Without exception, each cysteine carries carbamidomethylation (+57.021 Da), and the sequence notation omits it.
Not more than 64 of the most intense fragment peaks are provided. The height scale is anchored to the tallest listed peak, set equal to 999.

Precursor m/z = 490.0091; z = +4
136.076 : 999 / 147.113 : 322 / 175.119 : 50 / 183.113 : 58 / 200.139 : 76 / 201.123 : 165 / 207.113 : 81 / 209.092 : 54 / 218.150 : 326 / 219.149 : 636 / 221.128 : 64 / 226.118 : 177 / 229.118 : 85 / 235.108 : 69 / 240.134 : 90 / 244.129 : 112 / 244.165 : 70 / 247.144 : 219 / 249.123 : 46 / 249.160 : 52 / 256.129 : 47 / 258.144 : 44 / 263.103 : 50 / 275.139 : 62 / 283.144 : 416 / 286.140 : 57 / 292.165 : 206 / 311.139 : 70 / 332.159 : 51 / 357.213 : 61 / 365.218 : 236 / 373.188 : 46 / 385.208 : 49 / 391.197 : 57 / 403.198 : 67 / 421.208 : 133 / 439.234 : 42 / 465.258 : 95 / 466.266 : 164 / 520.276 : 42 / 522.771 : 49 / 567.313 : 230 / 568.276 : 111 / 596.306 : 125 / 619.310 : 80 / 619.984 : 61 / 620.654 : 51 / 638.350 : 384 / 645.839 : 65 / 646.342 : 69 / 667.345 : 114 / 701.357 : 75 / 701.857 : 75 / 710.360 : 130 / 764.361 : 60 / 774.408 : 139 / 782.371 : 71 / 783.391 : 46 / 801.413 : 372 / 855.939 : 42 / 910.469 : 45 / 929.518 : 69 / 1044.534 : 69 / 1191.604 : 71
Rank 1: VFYKEVFDKYATTFAK (prob. 99%)
Explained intensity: 86% | Protein's organism: Aliivibrio salmonicida
Assigned peaks:
y1 147.113
y2 218.150
y3 365.218
y3²⁺ 183.113
y4 466.266
y5 567.313
y6 638.350
y7 801.413
y8²⁺ 465.258
y9 1044.534
y9²⁺ 522.771
y10 1191.604
y10²⁺ 596.306
y11²⁺ 645.839
y12²⁺ 710.360
y13²⁺ 774.408
y14²⁺ 855.939
y15³⁺ 619.984
b2 247.144
b5 667.345
y2-H2O 200.139
y2-NH3 201.123
y12-H2O²⁺ 701.357
a2 219.149
int(YA-CO) 207.113
int(TF-CO) 221.128
int(EV) 229.118
int(YA) 235.108
int(KE-H2O) 240.134
int(DK) 244.129
int(TF) 249.123
int(KE) 258.144
int(FD) 263.103
int(FY-CO) 283.144
int(YK) 292.165
int(FY) 311.139
int(KEV) 357.213
int(FDK) 391.197
int(YKE-H2O) 403.198
int(YKE) 421.208
int(FYK) 439.234
int(YKEV) 520.276
int(FYKE) 568.276
imm. Y 136.076
y11²⁺ M+1 646.342
y12-H2O²⁺ M+1 701.857

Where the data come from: The sample material stems from Aliivibrio salmonicida LFI1238. Conditions of this sample: strain: LFI1238; medium: minimal medium with 1% beta-chitin as sole carbon source; time: mid-exponential phase. Protease used: trypsin. The spectra come from Q Exactive, and fragmentation was by HCD.